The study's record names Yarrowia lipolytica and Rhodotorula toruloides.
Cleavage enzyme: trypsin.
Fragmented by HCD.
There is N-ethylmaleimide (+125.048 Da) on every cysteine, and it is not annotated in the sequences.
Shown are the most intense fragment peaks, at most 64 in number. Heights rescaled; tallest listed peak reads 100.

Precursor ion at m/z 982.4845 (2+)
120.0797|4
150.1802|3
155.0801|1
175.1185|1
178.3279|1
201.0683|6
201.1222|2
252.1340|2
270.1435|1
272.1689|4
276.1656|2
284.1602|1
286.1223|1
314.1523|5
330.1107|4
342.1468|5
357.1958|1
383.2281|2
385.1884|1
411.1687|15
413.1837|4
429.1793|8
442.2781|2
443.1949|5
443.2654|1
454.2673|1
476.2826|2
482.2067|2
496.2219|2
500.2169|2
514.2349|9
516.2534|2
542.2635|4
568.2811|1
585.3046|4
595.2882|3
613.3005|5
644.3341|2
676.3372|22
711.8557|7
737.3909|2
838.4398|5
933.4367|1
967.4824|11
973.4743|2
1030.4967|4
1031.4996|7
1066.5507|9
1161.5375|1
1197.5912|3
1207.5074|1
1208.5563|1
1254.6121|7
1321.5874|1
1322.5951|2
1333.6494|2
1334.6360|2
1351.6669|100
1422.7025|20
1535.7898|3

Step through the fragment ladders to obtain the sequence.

Given a precursor m/z of 982.4845 and a charge of 2+, the neutral mass equals 1962.954 Da.

y ladder (C-terminus first), start = water + proton (19.018):
y1 175.1185: +156.1007 = R
y2 276.1656: +101.0471 = T
y4 476.2826: +200.1170 = tentatively L/I + S, or T + V, order unknown
y6 737.3909: +261.1083 = tentatively F + N, order unknown
y7 838.4398: +101.0489 = T
y8 967.4824: +129.0426 = E
y9 1066.5507: +99.0683 = V
y10 1197.5912: +131.0405 = M
y11 1254.6121: +57.0209 = G
y12 1351.6669: +97.0548 = P
y13 1422.7025: +71.0356 = A
y14 1535.7898: +113.0873 = L/I
Remainder from the last y ion to MH+: 428.17 = an unread stretch

b-ion series, N-terminus onward, starting at 1.007 (a proton):
b2 201.1222: +200.1149 = tentatively L/I + S, or T + V, order unknown
b3 429.1793: +228.0571 = C(+125.05)
b4 542.2635: +113.0842 = L/I
b5 613.3005: +71.0370 = A

Combined: {200.1149}CLAPGMVET{261.1083}{200.1170}TR. These steps give only the mass of each gap. Any L could be I.

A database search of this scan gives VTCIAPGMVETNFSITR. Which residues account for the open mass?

200.1149 = VT (calculated 200.116)
261.1083 = NF (calculated 261.111)
200.1170 = SI (calculated 200.116)
Calculated mass 1962.954 Da; observed 1962.954 Da.

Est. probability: 0.99
Fragment matches: 175.12 (y1 +R); 276.17 (y2 +T); 476.28 (y4 +SI); 737.39 (y6 +NF); 838.44 (y7 +T); 967.48 (y8 +E); 1066.55 (y9 +V); 1197.59 (y10 +M); 1254.61 (y11 +G); 1351.67 (y12 +P); 676.34 (y12++); 1422.70 (y13 +A); 711.86 (y13++); 1535.79 (y14 +I); 201.12 (b2 +VT); 429.18 (b3 +C); 542.26 (b4 +I); 613.30 (b5 +A); 1333.65 (y12-H2O); 1334.64 (y12-NH3); 411.17 (b3-H2O); 595.29 (b5-H2O); 585.30 (a5); 973.47 (precursor-H2O++); 155.08 (int PG); 286.12 (int PGM); 314.15 (int CI-CO); 330.11 (int TC); 342.15 (int CI); 385.19 (int PGMV); 413.18 (int CIA); 443.19 (int TCI); 514.23 (int TCIA); 120.08 (imm(F))